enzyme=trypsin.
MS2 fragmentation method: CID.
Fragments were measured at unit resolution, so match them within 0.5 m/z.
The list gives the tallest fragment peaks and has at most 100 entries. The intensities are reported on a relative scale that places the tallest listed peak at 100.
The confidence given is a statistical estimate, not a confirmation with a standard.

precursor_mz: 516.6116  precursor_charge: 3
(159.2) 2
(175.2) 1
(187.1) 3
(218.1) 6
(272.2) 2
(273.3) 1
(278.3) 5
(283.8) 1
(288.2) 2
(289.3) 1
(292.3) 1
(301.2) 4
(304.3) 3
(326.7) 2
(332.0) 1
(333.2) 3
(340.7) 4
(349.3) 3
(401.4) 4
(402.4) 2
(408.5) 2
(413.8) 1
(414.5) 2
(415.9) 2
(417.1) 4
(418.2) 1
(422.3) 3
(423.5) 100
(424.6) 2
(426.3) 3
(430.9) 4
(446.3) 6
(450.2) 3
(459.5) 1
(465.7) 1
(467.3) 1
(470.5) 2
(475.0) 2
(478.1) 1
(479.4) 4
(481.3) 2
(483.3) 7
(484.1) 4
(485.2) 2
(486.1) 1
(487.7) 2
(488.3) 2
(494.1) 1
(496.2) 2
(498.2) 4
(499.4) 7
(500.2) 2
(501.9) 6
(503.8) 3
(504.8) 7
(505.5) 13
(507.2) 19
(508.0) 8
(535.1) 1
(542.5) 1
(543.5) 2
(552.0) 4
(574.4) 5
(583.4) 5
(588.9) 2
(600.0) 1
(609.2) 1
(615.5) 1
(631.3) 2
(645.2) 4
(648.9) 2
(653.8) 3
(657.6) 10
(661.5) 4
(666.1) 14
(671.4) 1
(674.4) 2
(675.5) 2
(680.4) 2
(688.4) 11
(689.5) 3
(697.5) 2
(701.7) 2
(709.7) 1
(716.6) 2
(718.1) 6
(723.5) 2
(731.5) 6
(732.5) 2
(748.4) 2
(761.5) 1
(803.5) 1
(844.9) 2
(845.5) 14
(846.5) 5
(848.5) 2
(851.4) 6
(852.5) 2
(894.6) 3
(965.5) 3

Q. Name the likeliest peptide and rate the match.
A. LKQNVNYNQLDAK - 0.99

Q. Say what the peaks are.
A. y2 (218.1), y3 (333.2), b6 2+ (349.3), y7 2+ (426.3), b7 2+ (430.9), y4 (446.3), y8 2+ (483.3), b9 2+ (552.0), y5 (574.4), b5 (583.4), b11-NH3 2+ (657.6), b11 2+ (666.1), y6 (688.4), y6 13C (689.5), b6 (697.5), y7 (851.4), y7 13C (852.5), y8 (965.5)